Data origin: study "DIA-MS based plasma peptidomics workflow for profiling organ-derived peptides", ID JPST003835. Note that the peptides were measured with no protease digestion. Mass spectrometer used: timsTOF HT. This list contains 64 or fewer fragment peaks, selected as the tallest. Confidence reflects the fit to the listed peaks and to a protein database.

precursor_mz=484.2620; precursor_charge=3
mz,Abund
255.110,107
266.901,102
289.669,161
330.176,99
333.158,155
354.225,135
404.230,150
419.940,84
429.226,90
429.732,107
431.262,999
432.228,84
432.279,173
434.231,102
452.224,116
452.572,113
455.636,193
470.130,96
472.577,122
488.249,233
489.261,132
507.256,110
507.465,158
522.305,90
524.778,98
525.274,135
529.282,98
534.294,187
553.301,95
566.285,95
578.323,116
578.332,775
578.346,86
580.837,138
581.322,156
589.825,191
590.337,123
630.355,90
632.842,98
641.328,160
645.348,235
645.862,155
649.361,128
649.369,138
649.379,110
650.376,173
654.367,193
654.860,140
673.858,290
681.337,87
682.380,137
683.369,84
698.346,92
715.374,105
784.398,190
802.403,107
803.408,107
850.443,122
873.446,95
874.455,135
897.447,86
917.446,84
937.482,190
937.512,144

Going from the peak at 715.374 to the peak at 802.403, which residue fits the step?
Delta = 87.029; match: serine (S) (residue mass 87.032).

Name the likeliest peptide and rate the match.
SGQLKSGGSAFGQVK (prob. 99%)

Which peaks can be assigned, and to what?
  255.110 b3-H2O
  289.669 y5^2
  330.176 int(KSGG)
  333.158 int(FGQ)
  431.262 y4
  432.228 int(FGQV)
  524.778 y11-NH3^2
  578.332 y5
  581.322 y12-NH3^2
  589.825 y12^2
  641.328 b7-NH3
  645.348 y13-NH3^2
  649.369 y6
  673.858 y14-NH3^2
  682.380 y14^2
  698.346 b8-NH3
  715.374 b8
  784.398 b9-H2O
  802.403 b9
  803.408 b9 M+1
  850.443 y9
  873.446 b10
  937.482 y10